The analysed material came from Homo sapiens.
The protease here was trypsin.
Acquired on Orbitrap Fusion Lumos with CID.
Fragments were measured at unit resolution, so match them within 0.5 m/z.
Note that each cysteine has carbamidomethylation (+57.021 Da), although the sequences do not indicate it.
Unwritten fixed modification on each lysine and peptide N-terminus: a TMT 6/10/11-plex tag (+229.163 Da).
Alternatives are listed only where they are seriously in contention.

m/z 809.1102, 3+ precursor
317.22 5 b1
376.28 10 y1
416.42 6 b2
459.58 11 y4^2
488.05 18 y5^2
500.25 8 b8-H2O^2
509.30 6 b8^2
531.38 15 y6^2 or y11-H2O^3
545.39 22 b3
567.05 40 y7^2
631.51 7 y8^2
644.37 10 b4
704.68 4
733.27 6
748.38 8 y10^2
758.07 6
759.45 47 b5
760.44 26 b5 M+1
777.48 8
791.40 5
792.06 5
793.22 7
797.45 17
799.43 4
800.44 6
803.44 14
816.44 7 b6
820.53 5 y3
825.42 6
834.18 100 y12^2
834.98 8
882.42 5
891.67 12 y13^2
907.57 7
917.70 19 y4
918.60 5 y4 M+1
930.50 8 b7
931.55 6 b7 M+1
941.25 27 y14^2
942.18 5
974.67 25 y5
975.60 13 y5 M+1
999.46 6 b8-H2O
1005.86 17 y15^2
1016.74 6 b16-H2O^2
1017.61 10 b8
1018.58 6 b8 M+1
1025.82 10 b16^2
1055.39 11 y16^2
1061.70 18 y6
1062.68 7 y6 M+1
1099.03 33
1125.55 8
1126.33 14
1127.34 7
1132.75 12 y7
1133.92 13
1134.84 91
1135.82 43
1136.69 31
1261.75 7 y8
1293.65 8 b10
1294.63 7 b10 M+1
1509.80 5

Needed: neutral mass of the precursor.
That works out to 2424.309 Da: (m/z − 1.00728) × 3.

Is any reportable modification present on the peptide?
Nope.

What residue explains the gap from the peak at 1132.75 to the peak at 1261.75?
Difference 129.00, in line with glutamate (E) (residue mass 129.04).

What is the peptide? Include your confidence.
SVEVDGNSFEASGPSKK
Reliability: 99%